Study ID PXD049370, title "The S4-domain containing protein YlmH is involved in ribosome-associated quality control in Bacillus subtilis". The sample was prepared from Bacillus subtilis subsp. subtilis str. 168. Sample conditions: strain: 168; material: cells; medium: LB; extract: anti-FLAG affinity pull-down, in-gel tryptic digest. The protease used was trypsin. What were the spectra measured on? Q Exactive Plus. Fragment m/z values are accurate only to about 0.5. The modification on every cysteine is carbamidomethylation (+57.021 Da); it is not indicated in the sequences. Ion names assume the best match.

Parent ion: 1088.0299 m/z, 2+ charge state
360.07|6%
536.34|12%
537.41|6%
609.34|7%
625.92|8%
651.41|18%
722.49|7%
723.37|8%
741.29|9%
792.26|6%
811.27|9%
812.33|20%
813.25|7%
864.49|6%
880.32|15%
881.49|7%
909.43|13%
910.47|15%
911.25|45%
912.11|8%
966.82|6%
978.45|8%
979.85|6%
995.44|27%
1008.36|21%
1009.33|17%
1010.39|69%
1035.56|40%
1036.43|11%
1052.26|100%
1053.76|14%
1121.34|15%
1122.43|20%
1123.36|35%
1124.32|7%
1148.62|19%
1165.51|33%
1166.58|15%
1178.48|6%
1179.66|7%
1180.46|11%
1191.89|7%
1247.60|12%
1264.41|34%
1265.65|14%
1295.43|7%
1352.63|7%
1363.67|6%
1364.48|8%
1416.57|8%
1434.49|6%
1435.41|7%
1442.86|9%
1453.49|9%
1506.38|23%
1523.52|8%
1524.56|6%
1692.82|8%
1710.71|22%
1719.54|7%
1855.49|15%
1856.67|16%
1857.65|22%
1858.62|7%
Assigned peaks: y5 at 536.34; y6 +D at 651.41; y9 +GTA at 880.32; y10 +D at 995.44; y11 +G at 1052.26; y12 +L at 1165.51; y13 +V at 1264.41; y14 +V at 1363.67; y15 +A at 1434.49; b8 at 741.29; b9 +A at 812.33; b10 +V at 911.25; b11 +V at 1010.39; b12 +L at 1123.36; b13 +G at 1180.46; b14 +D at 1295.43; b15 +G at 1352.63; b16 +T at 1453.49; b19 +ADA at 1710.71; b20 +F at 1857.65; y10-NH3 at 978.45; y13-NH3 at 1247.60; y15-H2O at 1416.57; y21-H2O²⁺ at 979.85; b8-H2O at 723.37; b16-H2O at 1435.41; b19-H2O at 1692.82; b9 M+1 at 813.25; y9 M+1 at 881.49; b10 M+1 at 912.11; b12 M+1 at 1124.32; y12 M+1 at 1166.58; b20 M+1 at 1858.62
Putative IDs: {"(+26.02)-TADAAGLDAVVLGDGTADAFNGK": "90%"}
Modified residues: an acetaldehyde adduct on the N-terminus | Calculated mass: 2174.0491 Da | Error: -1.8 ppm | Intensity explained: 62% | Neutral mass: 2174.045 Da | Residues whose order the peaks leave open: T1-D8, N21-K23